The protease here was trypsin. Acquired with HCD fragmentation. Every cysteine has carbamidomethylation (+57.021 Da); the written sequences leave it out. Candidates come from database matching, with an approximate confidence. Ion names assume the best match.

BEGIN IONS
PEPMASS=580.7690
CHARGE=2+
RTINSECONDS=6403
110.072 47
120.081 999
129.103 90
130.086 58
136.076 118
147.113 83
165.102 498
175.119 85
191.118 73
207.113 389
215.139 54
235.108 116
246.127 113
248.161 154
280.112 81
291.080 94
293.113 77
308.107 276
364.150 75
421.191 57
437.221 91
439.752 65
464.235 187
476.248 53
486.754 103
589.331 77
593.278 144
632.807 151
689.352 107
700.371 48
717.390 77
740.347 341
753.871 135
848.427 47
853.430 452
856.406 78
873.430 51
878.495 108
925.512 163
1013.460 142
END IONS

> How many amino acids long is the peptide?
A total of 9 residues.

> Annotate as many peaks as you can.
147.113 → y1 +K
248.161 → y2 +T
464.235 → y4 +SE
593.278 → y5 +Q(deam)
740.347 → y6 +F
853.430 → y7 +L
1013.460 → y8 +C
308.107 → b2 +FC
421.191 → b3 +L
129.103 → y1-H2O
130.086 → y1-NH3
280.112 → a2
364.150 → FQ(deam)S internal
120.081 → immonium F

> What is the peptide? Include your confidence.
FCLFQ(deam)SETK (almost certain, 99%)
Further peaks fit a co-eluting peptide: VRLVEVGGDVQLDSVR, 3+, precursor 580.99. Ions: y1 175.119, y4 476.248, y5 589.331, y6 717.390, b9 925.512